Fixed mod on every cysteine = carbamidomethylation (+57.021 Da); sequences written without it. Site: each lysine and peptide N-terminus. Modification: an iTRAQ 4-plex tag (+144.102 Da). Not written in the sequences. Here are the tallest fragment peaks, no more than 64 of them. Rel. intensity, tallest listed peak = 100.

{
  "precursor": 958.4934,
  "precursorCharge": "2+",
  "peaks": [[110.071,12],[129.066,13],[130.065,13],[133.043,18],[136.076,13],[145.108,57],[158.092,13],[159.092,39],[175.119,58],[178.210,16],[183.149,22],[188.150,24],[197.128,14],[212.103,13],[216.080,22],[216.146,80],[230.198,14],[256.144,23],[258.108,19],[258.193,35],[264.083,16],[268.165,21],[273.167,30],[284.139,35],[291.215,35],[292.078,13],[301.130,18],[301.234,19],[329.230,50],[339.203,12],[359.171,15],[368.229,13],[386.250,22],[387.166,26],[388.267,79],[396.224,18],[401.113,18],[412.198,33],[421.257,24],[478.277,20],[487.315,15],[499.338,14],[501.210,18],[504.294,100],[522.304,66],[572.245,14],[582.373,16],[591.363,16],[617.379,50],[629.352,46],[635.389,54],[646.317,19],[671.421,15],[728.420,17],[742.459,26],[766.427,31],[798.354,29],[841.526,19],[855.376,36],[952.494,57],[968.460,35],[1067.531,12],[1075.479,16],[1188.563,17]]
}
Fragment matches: 216.146 = b1, 175.119 = y1, 145.108 = whole tag, 329.230 = b2, 629.352 = b4, 159.092 = imm(W), 188.150 = a1, 301.234 = a2, 646.317 = y5, 728.420 = b5, 1188.563 = y9, 1075.479 = y8, 487.315 = a3, 158.092 = y1-NH3
Ranking:
1. AIWNVINWENVT[Formyl]ER, probability 85%
Mass error: +0.7 ppm
From protein: Superoxide dismutase [Mn], mitochondrial (Sod2, P09671)

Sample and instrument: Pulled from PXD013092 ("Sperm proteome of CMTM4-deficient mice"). The specimen is from Mus musculus. The sample: material: sperm; itraq mix: Cmtm4 knockout and wild type. For digestion, trypsin was used. The measurements were made on Q Exactive.